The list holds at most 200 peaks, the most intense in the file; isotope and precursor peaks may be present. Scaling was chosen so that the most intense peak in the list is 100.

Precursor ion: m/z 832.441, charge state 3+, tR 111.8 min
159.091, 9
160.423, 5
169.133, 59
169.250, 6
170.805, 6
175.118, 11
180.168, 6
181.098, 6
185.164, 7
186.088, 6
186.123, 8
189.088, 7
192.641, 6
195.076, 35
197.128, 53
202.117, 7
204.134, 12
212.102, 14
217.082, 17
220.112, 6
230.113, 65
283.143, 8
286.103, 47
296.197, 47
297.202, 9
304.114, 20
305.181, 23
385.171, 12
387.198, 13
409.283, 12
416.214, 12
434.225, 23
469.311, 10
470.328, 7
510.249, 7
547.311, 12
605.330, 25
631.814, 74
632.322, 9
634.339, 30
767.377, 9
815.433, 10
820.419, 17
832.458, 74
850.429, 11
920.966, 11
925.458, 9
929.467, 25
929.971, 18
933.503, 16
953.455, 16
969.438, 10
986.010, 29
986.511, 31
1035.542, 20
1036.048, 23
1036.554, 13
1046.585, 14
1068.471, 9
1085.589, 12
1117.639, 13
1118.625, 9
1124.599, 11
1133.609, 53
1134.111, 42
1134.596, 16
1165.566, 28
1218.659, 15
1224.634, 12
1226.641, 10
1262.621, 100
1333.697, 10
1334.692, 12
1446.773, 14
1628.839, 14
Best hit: TQPVVLGTASADHTALLWSIETGK
Estimated probability: 99%
Calculated mass: 2494.3068 Da
Intensity explained: 44%
Bond coverage: 16 of 23
Source protein: WD repeat-containing protein 37 (WDR37, Q9Y2I8)
Species: Homo sapiens
Neutral mass: 2494.301 Da
Stretches of unproven order: T1-Q2, P3-V4, G7-T8, S10-H13, G23-K24
Peaks accounted for: y2 (204.134) | y3 (305.181) | y4 (434.225) | y5 (547.311) | y6 (634.339) | y7 (820.419) | y8 (933.503) | y9 (1046.585) | y10 (1117.639) | y11 (1218.659) | y15 (1628.839) | y16(2+) (850.429) | y18(2+) (929.467) | y19(2+) (986.010) | y20(2+) (1035.542) | y22(2+) (1133.609) | b2 (230.113) | y2-H2O (186.123) | y4-H2O (416.214) | y18-NH3(2+) (920.966) | y22-H2O(2+) (1124.599) | b2-H2O (212.102) | a2 (202.117) | int PVV (296.197) | int PVVL (409.283) | Imm-W (159.091) | int PVV+i (297.202) | y18(2+)+i (929.971) | y19(2+)+i (986.511) | y20(2+)+i (1036.048) | y20(2+)+2i (1036.554) | y22(2+)+i (1134.111)

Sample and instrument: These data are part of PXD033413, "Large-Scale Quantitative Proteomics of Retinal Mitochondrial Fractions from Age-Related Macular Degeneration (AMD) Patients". The sample was obtained from Homo sapiens. The sample: material: retinal pigment epithelium, organelle-enriched fraction; clinical group: early AMD (Minnesota Grading System stage 2). Proteolysis was carried out with trypsin. Note that the instrument was Orbitrap Fusion Lumos.